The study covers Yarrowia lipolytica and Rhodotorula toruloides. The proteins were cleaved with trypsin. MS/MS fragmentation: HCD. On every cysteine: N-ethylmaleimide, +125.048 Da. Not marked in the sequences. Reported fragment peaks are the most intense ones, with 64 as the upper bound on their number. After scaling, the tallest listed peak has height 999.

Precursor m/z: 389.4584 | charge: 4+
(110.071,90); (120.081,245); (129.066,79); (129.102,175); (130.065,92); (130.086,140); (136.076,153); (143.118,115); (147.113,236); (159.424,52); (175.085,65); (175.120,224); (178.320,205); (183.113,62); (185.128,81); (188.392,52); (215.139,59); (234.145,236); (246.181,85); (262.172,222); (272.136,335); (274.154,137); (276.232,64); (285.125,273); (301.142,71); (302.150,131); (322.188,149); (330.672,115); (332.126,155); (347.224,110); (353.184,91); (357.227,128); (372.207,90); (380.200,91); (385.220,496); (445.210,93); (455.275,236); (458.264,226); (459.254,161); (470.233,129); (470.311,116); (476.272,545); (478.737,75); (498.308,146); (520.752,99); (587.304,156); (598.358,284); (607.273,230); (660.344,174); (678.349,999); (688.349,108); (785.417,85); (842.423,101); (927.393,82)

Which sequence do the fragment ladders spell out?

Taking the precursor at m/z 389.4584 with its charge of 4+, we get a neutral mass of 1553.804 Da.

y ladder as read from the C-terminus, with water plus a proton (19.018) as the base:
y1 175.120: +156.102 = R
y2 322.188: +147.068 = F
y3 459.254: +137.066 = H
y4 587.304: +128.050 = Q
y5 688.349: +101.045 = T
y6 785.417: +97.068 = P
y7 842.423: +57.006 = G
Step from the final y ion to the whole peptide (MH+): 712.39 = a gap, left open

b-ion series, N-terminus onward, starting at 1.007 (a proton):
b2 272.136: +271.129 = a gap that fits D + R (order open)
b3 385.220: +113.084 = L/I
b4 498.308: +113.088 = L/I

From b 498.308, y 842.423 and the neutral mass: 215.09 = a gap that fits N + T, or Q + S (order open)

Sequence with mass gaps: {271.129}LL{215.09}GPTQHFR. L = Leu or Ile.

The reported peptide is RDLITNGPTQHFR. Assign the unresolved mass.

RD weighs 271.128, for the gap of 271.129.
TN weighs 215.091, for the gap of 215.09.
Peptide mass: 1553.806 Da (calculated).

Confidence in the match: 0.99
What each peak is: {"y1": 175.12, "y2": 322.19, "y3": 459.25, "y4": 587.30, "y5": 688.35, "y6": 785.42, "y7": 842.42, "y8 2+": 478.74, "y9 3+": 353.18, "b2": 272.14, "b3": 385.22, "b4": 498.31, "y8-NH3 2+": 470.23, "y9-NH3 2+": 520.75, "a3": 357.23, "a4": 470.31, "Imm-H": 110.07, "Imm-F": 120.08}